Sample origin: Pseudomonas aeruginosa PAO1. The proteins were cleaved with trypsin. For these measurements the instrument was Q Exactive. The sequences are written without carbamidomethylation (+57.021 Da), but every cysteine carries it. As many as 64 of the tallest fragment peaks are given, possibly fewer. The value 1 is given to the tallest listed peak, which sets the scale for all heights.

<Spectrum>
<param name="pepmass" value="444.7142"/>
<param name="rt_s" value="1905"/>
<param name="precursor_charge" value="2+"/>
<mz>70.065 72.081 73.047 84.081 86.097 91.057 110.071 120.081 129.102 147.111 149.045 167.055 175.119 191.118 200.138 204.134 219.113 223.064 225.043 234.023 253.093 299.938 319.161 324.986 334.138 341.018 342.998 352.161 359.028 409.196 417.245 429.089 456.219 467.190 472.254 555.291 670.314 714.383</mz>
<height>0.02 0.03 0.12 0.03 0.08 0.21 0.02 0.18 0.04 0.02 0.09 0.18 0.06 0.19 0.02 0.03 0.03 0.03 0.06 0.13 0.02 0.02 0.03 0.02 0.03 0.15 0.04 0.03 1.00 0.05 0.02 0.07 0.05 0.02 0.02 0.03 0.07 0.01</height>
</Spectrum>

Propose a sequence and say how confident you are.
{"AFDVHDGK": 0.99}

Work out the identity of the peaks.
191.118  a2
120.081  imm. F
670.314  y6
409.196  y7²⁺
456.219  y4
129.102  y1-H2O
219.113  b2
319.161  y3
204.134  y2
555.291  y5
84.081  imm. K-NH3
334.138  b3
72.081  imm. V
352.161  internal-DVH
110.071  imm. H
147.111  y1
467.190  internal-DVHD

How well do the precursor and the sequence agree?
Error in ppm: +0.1 (calculated m/z 444.7141).

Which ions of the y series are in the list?
y1, y2, y3, y4, y5, y6 and y7.

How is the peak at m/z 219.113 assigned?
You are looking at b2 at m/z 219.113, which corresponds to the first 2 residues (AF), charge 1+.

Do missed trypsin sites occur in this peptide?
Zero.